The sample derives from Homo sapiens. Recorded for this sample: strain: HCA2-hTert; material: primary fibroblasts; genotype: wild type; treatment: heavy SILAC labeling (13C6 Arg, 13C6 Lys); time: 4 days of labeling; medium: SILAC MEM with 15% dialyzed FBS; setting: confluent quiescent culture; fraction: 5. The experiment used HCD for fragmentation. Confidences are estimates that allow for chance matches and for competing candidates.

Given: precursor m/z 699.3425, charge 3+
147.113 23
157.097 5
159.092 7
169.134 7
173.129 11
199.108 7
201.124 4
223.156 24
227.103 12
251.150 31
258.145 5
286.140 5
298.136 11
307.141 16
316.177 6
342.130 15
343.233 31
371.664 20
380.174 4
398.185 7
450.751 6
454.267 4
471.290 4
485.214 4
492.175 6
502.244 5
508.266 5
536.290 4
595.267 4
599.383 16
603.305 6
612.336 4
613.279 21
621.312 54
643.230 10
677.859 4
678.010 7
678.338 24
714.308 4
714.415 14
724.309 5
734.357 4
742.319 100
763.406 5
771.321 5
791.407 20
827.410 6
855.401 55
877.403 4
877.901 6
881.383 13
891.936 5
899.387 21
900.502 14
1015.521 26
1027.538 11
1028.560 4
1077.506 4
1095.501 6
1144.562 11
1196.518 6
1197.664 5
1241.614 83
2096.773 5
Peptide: HLM[+15.9949]SQELPEDWDKQPVK
Match confidence: very high, 99%
Modified residues: oxidation on M3
Chemical formula: C92H142N24O30S
Mass error: +0.6 ppm
Intensity explained: 79%
Bond coverage: 14 of 16
Source protein: Protein disulfide-isomerase (P4HB, P07237)
Species: Homo sapiens
Order taken from the database: H1-L2, P15-V16
Interpreted peaks:
147.113	y(1)+
159.092	imm(W)
199.108	int. PE-CO
223.156	a(2)+
227.103	int. PE
251.150	b(2)+
298.136	b(5)-H2O++
307.141	b(5)++
342.130	int. PED
343.233	y(3)+
371.664	b(6)++
380.174	b(3)-H2O+
398.185	b(3)+
450.751	y(7)++
454.267	y(4)-NH3+
471.290	y(4)+
485.214	b(4)+
492.175	int. M[+15.9949]SQE
508.266	y(8)++
595.267	b(5)-H2O+
599.383	y(5)+
613.279	b(5)+
621.312	y(10)++
677.859	y(11)++
678.010	p-CH4SO+++
714.415	y(6)+
724.309	b(6)-H2O+
742.319	b(6)+
791.407	b(7)-CH4SO+
827.410	a(7)+
855.401	b(7)+
877.403	b(14)++
877.901	b(14)++ M+1
900.502	y(7)+
1015.521	y(8)+
1144.562	y(9)+
1196.518	b(10)+
1241.614	y(10)+